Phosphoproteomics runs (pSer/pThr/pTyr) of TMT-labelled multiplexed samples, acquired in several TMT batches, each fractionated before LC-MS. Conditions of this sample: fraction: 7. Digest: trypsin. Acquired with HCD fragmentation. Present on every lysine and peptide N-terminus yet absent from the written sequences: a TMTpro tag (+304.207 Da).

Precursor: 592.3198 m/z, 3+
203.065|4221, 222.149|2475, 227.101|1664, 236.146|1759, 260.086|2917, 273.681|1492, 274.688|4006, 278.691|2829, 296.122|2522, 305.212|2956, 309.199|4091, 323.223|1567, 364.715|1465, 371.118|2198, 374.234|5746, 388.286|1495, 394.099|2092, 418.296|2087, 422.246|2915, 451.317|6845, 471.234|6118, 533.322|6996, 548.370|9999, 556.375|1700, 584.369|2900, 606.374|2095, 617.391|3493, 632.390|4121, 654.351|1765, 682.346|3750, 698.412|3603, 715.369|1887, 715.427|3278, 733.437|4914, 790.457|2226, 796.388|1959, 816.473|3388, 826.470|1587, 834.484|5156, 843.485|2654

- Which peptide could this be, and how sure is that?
  LDVTTPES(+79.97)PK
Est. probability: 0.99

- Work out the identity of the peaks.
  227.101 -> internal PE | 274.688 -> y2^2 | 305.212 -> intact tag | 309.199 -> y3-98^2 | 394.099 -> internal PES(+79.97) | 418.296 -> b1 | 422.246 -> y5-98^2 | 451.317 -> y1 | 471.234 -> y5^2 | 533.322 -> b2 | 548.370 -> y2 | 617.391 -> y3-98 | 632.390 -> b3 | 715.369 -> y3 | 715.427 -> b4-18 | 733.437 -> b4 | 816.473 -> b5-18 | 834.484 -> b5 | 843.485 -> y5-98

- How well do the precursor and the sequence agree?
  theoretical_mz=592.3210; error=-2.0 ppm.

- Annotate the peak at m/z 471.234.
  Ion y5^2 is the peak at m/z 471.234: the last 5 residues (PESPK), charge 2+.

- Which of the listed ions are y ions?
  y1, y2, y3 and y5.